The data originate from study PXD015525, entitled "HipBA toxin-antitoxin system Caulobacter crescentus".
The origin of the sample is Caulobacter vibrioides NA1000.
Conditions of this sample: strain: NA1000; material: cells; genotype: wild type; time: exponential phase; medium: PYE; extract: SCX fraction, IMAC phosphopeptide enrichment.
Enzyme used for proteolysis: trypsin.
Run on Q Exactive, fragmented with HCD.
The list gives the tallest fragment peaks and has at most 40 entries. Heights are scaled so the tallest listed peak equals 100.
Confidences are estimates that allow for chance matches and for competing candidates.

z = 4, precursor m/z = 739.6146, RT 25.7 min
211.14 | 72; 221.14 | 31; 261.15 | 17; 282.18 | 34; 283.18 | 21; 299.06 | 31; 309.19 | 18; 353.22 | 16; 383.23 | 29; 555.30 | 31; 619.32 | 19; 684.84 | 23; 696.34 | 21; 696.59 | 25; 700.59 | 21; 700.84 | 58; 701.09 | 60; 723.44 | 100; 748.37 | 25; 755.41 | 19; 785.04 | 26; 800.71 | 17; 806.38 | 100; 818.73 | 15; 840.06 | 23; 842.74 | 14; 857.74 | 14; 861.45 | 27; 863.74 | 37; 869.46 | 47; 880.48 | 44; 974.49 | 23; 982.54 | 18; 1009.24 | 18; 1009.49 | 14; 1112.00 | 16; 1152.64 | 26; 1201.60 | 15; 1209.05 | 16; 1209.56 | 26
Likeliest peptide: GVPIATPVFDGARM[Oxidation]DDIEGHLEMAGVNK
Reliability: fairly high, 90%
PTMs: oxidation on M14
Formula: C127H203N35O42S2
Theoretical neutral mass: 2954.4266 Da
Explained intensity: 41%
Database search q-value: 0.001
Precursor neutral mass: 2954.429 Da
Residues whose order the peaks leave open: G1-V2, P3-I4, P7-H20, M23-V26, N27-K28
Peak annotations: 261.15 y2, 619.32 y6, 748.37 y7, 861.45 y8, 1209.05 y22^2, 806.38 y22^3, 840.06 y23^3, 863.74 y24^3, 700.59 y26^4, 282.18 internal PIA, 383.23 internal PIAT, 700.84 y26^4 13C, 701.09 y26^4 13C2, 1209.56 y22^2 13C